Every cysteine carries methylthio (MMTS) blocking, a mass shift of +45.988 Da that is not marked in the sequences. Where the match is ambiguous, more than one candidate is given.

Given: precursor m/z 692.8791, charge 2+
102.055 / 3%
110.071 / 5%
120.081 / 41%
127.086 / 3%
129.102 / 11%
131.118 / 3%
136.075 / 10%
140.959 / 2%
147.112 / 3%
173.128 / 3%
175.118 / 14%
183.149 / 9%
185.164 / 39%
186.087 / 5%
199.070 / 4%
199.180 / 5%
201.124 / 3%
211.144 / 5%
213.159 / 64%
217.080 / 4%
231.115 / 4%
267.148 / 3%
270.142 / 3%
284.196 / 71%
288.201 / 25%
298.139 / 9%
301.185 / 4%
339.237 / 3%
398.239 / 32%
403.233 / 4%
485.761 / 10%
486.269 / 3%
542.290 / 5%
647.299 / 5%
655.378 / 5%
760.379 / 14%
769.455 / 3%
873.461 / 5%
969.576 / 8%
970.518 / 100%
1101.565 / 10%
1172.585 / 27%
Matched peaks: y1 +R at 175.118; y2 +L at 288.201; y3 +D at 403.233; y5 +ED at 647.299; y6 +L at 760.379; y7 +L at 873.461; y8 +P at 970.518; y8^2+ at 485.761; y9 +M at 1101.565; y10 +A at 1172.585; b2 +VL at 213.159; b3 +A at 284.196; a2 at 185.164; int. PL-CO at 183.149; int. PL at 211.144; Imm-E at 102.055
Candidates, best first:
1) VLAMPLLEDDLR - firm, 99%
Molecular formula: C61H105N15O19S; Theoretical neutral mass: 1383.7432 Da; Matched intensity: 69%; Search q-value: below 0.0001; Protein: Protein JSN1 (JSN1, P47135); Position in protein: 871-882; Taxon: Saccharomyces cerevisiae
Likely interfering peptide: ESVVSLILGSPPGK, charge 2, m/z 691.90; its peaks: y1 at 147.112; b2 at 217.080; y3 at 301.185; y4 at 398.239; y6 at 542.290; y7 at 655.378

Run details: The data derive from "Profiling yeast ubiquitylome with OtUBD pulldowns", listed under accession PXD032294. The material is from Saccharomyces cerevisiae. Sample conditions: material: whole cell lysate, affinity pulldown eluate; medium: YPD; time: mid-exponential phase. The sample was digested using trypsin. Note that the instrument was Q Exactive.